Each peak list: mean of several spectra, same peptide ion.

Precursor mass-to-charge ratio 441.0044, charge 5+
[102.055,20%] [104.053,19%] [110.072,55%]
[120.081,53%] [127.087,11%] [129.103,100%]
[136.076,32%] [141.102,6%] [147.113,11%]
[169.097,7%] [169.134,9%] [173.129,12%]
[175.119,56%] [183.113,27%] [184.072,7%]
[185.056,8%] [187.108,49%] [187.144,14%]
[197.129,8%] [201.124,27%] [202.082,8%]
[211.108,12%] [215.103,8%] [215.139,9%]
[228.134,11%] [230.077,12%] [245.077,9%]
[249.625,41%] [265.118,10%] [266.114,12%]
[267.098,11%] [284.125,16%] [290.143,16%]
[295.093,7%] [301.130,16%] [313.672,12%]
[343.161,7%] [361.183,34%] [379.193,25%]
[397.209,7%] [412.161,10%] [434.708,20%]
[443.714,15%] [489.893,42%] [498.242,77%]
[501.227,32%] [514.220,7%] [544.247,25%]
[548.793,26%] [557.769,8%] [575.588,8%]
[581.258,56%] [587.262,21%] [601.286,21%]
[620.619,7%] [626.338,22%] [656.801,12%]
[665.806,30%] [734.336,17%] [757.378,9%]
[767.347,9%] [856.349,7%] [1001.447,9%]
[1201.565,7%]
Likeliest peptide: LNDVEYHESIDEMKHADR
Estimated probability: 99%
Mods: none
Molecular formula: C92H141N27O34S
Explained intensity: 65%
Assigned peaks: 102.055 = immonium E, 104.053 = immonium M, 110.072 = immonium H, 136.076 = immonium Y, 173.129 = internal-SI-28, 175.119 = y1, 183.113 = internal-SI-18, 187.108 = internal-DV-28, 201.124 = internal-SI, 202.082 = internal-ND-28, 211.108 = b2-17, 215.103 = internal-DV, 228.134 = b2, 230.077 = internal-ND, 245.077 = internal-DE, 249.625 = y4^2+, 290.143 = y2, 301.130 = internal-YH, 313.672 = y5^2+, 343.161 = b3, 361.183 = y3, 379.193 = y6^2+, 434.708 = y7-18^2+, 443.714 = y7^2+, 489.893 = y12^3+, 498.242 = y4, 501.227 = y8^2+, 557.769 = y9^2+, 587.262 = y14^3+, 601.286 = y10^2+, 626.338 = y5, 656.801 = y11-18^2+, 665.806 = y11^2+, 734.336 = b6, 757.378 = y6, 1001.447 = y8, 1201.565 = y10

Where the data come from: The sample comes from Escherichia coli. For these spectra the fragmentation method was HCD.